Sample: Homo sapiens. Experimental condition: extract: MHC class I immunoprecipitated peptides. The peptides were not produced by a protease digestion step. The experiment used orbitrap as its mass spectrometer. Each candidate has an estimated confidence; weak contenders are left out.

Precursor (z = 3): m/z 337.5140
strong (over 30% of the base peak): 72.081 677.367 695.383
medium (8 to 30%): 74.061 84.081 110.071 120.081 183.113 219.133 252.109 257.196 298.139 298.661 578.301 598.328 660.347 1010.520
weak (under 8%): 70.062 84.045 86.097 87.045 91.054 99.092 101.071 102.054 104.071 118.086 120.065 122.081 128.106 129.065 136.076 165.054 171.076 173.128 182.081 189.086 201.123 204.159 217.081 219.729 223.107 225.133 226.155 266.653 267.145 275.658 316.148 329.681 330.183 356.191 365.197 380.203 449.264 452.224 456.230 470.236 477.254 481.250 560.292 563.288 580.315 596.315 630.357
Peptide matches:
* VTDPKNHTV (prob. 99%)
Mods: none; Elemental formula: C43H71N13O15; Mass error: +0.9 ppm; Share of listed intensity explained: 71%; Backbone bonds with an ion: 8 of 8; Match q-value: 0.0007; Order not fixed by the main ion series: none
Matched peaks: immonium V at 72.08, immonium T at 74.06, immonium K-NH3 at 84.08, immonium H at 110.07, y1 at 118.09, a2 at 173.13, b2-H2O at 183.11, int(TD-CO) at 189.09, b2 at 201.12, int(TD) at 217.08, y2 at 219.13, int(PK) at 226.16, int(NH) at 252.11, b3-H2O at 298.14, b3 at 316.15, y3 at 356.19, int(KNH) at 380.20, y4-H2O at 452.22, y8++ at 456.23, y4 at 470.24, int(PKNH) at 477.25, int(KNHT) at 481.25, int(PKNHT) at 578.30, y5-H2O at 580.32, y5 at 598.33, y6-H2O at 677.37, y6 at 695.38, prec at 1010.52